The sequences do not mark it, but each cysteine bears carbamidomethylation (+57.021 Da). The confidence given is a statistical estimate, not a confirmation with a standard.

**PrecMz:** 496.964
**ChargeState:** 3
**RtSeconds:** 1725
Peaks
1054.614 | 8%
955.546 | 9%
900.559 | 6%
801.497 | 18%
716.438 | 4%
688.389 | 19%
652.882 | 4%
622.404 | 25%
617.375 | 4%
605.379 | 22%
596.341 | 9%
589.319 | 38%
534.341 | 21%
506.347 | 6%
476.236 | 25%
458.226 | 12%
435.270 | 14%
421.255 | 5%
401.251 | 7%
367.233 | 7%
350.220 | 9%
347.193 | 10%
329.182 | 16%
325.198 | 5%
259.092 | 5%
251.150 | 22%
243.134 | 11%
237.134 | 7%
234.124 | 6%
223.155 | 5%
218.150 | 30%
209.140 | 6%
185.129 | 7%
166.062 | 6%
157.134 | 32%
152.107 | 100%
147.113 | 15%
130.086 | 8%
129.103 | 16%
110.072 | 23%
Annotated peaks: y1 +K 147.11; y2 +A 218.15; y3 +E 347.19; y4 +E 476.24; y5 +I 589.32; y6 +V 688.39; y8 +AK[Crotonyl] 955.55; y9 +V 1054.61; y10^2 +H 596.34; y11^2 +L 652.88; b2 +AL 185.13; b4 +LH 435.27; b5 +V 534.34; b6 +A 605.38; b7 +K[Crotonyl] 801.50; b7^2 401.25; b8 +V 900.56; y1-H2O 129.10; y1-NH3 130.09; y3-H2O 329.18; y4-H2O 458.23; a2 157.13; a5 506.35; int(HV-CO) 209.14; int(LH-CO) 223.16; int(HV) 237.13; int(IE) 243.13; int(LH) 251.15; int(EE) 259.09; int(LHV) 350.22; int(VAK[Crotonyl]) 367.23; int(LHVA) 421.26; H immonium 110.07
Hits:
* ALLHVAK[Crotonyl]VIEEAK | 0.99
Calculated mass: 1487.8712 Da; Share of listed intensity explained: 75%; Backbone bonds with an ion: 11 of 12; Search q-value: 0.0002; Source protein: Dihydrolipoyl dehydrogenase (lpdA, P0A9P2); Organism: Escherichia coli; Measured neutral mass: 1487.870 Da

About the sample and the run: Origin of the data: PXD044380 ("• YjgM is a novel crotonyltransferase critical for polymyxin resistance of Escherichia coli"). Sample source (organism): Escherichia coli. Recorded for this sample: material: whole-cell protein; genotype: wild type; extract: crotonyl-lysine peptide enrichment. Protein digestion was performed with trypsin. Tandem mass spectra were obtained on Q Exactive by means of HCD fragmentation.